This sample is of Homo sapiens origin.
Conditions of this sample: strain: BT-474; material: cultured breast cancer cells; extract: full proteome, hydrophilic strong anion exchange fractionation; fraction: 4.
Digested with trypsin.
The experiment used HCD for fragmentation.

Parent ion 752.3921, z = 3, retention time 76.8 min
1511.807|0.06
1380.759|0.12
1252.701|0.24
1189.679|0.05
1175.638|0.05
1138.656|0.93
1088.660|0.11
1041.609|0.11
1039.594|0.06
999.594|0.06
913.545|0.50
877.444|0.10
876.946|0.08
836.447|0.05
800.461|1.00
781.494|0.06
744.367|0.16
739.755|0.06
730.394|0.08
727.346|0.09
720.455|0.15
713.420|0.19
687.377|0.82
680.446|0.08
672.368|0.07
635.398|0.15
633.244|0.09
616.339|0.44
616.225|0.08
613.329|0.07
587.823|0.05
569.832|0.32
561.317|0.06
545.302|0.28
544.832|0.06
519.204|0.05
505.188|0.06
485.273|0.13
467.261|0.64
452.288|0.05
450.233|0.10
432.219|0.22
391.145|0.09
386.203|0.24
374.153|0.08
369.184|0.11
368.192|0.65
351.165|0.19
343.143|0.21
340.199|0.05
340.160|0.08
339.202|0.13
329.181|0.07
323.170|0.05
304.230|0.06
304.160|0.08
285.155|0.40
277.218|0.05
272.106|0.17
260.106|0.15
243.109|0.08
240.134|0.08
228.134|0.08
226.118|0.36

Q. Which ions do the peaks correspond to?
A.
| m/z | ion |
|---|---|
| 304.160 | y2 +ER |
| 432.219 | y3 +Q |
| 545.302 | y4 +L |
| 616.339 | y5 +A |
| 687.377 | y6 +A |
| 800.461 | y7 +L |
| 913.545 | y8 +I |
| 1041.609 | y9 +Q |
| 1138.656 | y10 +P |
| 569.832 | y10^2 |
| 1252.701 | y11 +N |
| 1380.759 | y12 +Q |
| 1511.807 | y13 +M |
| 285.155 | b2 +[Carbamyl]-QL |
| 386.203 | b3 +T |
| 485.273 | b4 +V |
| 613.329 | b5 +Q |
| 744.367 | b6 +M |
| 561.317 | y10-17^2 |
| 876.946 | y15-18^2 |
| 877.444 | y15-17^2 |
| 368.192 | b3-18 |
| 467.261 | b4-18 |
| 727.346 | b6-17 |
| 226.118 | internal PQ |
| 228.134 | internal VQ |
| 243.109 | internal QN |
| 260.106 | internal QM |
| 329.181 | internal TVQ |
| 339.202 | internal PQI |
| 340.160 | internal QNP |
| 391.145 | internal QMM |
| 452.288 | internal PQIL |
| 505.188 | internal MMQN |
| 519.204 | internal QMMQ |

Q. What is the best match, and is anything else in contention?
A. [Carbamyl]-QLTVQMMQNPQILAALQER, 99%

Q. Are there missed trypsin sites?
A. No missed sites.

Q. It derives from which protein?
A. Nucleosome assembly protein 1-like 1 (NAP1L1, P55209), residues 37 to 55.

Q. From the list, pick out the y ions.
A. y2, y3, y4, y5, y6, y7, y8, y9, y10, y11, y12 and y13.

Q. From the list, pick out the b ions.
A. b2, b3, b4, b5 and b6.